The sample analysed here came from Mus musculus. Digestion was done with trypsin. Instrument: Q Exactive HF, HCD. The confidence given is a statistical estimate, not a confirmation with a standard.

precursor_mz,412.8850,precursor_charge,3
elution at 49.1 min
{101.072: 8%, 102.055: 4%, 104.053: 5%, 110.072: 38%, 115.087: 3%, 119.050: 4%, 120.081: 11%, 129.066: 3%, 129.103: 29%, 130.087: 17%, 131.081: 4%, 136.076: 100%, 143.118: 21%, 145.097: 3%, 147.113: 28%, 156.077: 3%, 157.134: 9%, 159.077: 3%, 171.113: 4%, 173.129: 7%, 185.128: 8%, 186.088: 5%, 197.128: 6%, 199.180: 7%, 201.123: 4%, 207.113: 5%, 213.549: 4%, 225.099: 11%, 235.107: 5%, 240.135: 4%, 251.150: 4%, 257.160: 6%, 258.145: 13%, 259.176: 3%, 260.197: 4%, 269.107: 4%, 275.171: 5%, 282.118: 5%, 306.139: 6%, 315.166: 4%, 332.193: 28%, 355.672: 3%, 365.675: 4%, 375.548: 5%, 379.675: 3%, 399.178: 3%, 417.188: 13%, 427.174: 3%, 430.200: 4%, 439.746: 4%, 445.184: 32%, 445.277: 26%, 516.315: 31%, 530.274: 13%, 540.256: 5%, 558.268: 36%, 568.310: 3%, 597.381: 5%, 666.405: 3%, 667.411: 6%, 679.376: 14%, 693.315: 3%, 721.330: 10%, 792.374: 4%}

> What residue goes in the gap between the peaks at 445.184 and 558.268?
The residue matching the gap of 113.084 is leucine or isoleucine (L/I), residue mass 113.084.

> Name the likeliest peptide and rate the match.
1) HSGYLYALGQK (confidence 0.99)

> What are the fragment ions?
101.072: imm Q, 110.072: imm H, 129.103: y1-H2O, 130.087: y1-NH3, 136.076: imm Y, 143.118: internal LG-CO, 147.113: y1, 157.134: internal AL-CO, 171.113: internal LG, 185.128: internal AL, 186.088: internal GQ, 207.113: internal YA-CO, 225.099: b2, 235.107: internal YA, 257.160: y2-H2O, 258.145: y2-NH3, 275.171: y2, 282.118: b3, 315.166: y3-NH3, 332.193: y3, 417.188: a4, 427.174: b4-H2O, 445.184: b4, 445.277: y4, 516.315: y5, 530.274: a5, 540.256: b5-H2O, 558.268: b5, 679.376: y6, 721.330: b6, 792.374: b7

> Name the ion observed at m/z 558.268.
The signal at m/z 558.268 corresponds to b5, namely the first 5 residues (HSGYL), charge 1+.

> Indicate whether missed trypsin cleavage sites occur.
No missed cleavages.

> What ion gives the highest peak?
The ion observed at m/z 136.076 is imm Y. It represents the immonium ion of tyrosine.